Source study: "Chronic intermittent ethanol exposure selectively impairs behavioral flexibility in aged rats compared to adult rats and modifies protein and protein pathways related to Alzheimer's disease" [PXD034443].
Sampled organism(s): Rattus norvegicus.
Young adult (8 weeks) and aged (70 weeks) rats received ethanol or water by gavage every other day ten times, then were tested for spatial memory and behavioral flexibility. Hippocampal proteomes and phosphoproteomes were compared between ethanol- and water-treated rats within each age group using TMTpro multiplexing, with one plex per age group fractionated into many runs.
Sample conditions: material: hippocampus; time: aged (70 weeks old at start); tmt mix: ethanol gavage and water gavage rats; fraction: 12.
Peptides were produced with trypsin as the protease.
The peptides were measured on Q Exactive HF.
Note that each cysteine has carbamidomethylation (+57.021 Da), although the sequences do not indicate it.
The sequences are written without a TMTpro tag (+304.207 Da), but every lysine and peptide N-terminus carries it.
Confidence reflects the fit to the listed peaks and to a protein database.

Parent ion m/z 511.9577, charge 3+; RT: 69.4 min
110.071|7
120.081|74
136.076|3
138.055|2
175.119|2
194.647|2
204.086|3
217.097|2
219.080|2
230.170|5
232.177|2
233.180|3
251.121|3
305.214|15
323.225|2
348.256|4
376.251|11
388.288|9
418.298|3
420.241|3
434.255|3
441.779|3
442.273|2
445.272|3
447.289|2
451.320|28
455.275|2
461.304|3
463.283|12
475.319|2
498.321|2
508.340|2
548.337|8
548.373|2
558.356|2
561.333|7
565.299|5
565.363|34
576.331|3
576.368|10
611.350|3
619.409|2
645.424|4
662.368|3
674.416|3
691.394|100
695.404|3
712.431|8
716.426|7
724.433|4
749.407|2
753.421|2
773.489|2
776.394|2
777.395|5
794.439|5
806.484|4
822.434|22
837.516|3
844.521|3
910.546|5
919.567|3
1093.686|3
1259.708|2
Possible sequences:
1) ASLDMFNK: 0.99
Elemental formula: C56[13C]14H114N12[15N]4O19S
Calculated monoisotopic mass: 1532.8518 Da
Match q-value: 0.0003
Taxon: Rattus norvegicus
Observed mass: 1532.851 Da
Order taken from the database: none
Matched peaks:
immonium F 120.081
whole tag 305.214
a(1) 348.256
b(1) 376.251
b(2)-H2O 445.272
y(1) 451.320
b(2) 463.283
y(2)-NH3 548.337
a(3) 548.373
b(3)-H2O 558.356
y(2) 565.363
b(3) 576.368
b(4) 691.394
y(3)-NH3 695.404
y(3) 712.431
a(5) 794.439
b(5) 822.434